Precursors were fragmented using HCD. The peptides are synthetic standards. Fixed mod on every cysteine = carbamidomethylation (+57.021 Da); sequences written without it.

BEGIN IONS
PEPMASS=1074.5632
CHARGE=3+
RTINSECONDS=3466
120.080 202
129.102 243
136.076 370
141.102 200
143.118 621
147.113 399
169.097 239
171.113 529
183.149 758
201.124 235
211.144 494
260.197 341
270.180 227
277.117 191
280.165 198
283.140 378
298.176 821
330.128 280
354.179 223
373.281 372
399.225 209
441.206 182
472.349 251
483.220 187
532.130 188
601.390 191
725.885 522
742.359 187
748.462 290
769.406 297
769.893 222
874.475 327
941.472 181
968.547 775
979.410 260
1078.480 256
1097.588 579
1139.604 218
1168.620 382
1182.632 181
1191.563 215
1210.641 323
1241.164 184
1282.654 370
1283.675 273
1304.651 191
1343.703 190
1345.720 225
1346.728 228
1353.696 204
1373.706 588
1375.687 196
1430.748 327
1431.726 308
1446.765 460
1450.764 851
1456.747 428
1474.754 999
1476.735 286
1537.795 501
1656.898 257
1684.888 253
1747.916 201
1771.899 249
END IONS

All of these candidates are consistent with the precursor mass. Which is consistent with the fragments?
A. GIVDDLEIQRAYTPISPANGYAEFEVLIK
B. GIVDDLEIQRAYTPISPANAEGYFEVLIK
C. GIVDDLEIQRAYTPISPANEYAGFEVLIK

B, sequence GIVDDLEIQRAYTPISPANAEGYFEVLIK. Count of matched b and y ions: 26 for A, 28 for B and 26 for C.

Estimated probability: 0.99
Peak identities:
b(13) 1474.754
y(13) 1450.764
PIS internal 298.176
y(8) 968.547
PI-CO internal 183.149
a(2) 143.118
b(12) 1373.706
y(9) 1097.588
b(2) 171.113
y(13) 2+ 725.885
y(14) 1537.795
PI internal 211.144
a(13) 1446.765
b(13)-H2O 1456.747
y(1) 147.113
y(10) 1168.620
PAN internal 283.140
y(3) 373.281
imm. Y 136.076
y(11) 1282.654
y(2) 260.197
y(16) 2+ 874.475
b(11) 1210.641
y(14) 2+ 769.406
y(6) 748.462
y(26) 2+ 1476.735
VDD internal 330.128
a(15) 1656.898
b(15) 1684.888
y(4) 472.349
b(16) 1771.899
y(1)-H2O 129.102
PA internal 169.097
IS internal 201.124
b(3) 270.180
PANA internal 354.179
b(10) 1139.604
TPIS internal 399.225
y(12) 1353.696
imm. F 120.080
y(16) 1747.916
PA-CO internal 141.102
PIS-H2O internal 280.165
b(25) 2+ 1375.687
y(5) 601.390
FE internal 277.117
b(7) 742.359
PANAE internal 483.220